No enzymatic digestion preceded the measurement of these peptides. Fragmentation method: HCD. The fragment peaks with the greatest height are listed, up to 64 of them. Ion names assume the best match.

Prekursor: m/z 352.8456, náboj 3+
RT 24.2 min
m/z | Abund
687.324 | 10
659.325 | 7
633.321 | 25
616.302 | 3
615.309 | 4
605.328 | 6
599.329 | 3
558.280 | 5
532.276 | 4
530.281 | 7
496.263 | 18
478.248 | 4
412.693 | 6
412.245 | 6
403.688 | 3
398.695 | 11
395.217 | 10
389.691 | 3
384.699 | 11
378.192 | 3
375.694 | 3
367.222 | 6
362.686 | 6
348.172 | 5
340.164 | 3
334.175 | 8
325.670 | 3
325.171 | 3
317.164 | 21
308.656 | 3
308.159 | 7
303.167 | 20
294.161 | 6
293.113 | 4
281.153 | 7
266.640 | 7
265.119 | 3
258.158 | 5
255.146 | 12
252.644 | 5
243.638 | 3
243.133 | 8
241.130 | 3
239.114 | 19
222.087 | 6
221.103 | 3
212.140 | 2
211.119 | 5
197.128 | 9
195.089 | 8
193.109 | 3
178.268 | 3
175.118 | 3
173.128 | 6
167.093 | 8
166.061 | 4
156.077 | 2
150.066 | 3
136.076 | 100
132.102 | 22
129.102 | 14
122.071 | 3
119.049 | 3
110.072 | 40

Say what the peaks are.
m/z 132.102: y1 +L
m/z 239.114: b2 +TH
m/z 340.164: b3 +T
m/z 496.263: b4 +R
m/z 633.321: b5 +H
m/z 317.164: b5++
m/z 398.695: b6++ +Y
m/z 243.133: y2-H2O
m/z 221.103: b2-H2O
m/z 615.309: b5-H2O
m/z 616.302: b5-NH3
m/z 308.159: b5-H2O++
m/z 389.691: b6-H2O++
m/z 211.119: a2
m/z 605.328: a5
m/z 258.158: int(TR)
m/z 265.119: int(YE-CO)
m/z 293.113: int(YE)
m/z 395.217: int(HTR)
m/z 532.276: int(HTRH)
m/z 558.280: int(TRHY)
m/z 110.072: immonium H
m/z 136.076: immonium Y

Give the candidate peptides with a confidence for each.
THTRHYEL (almost certain)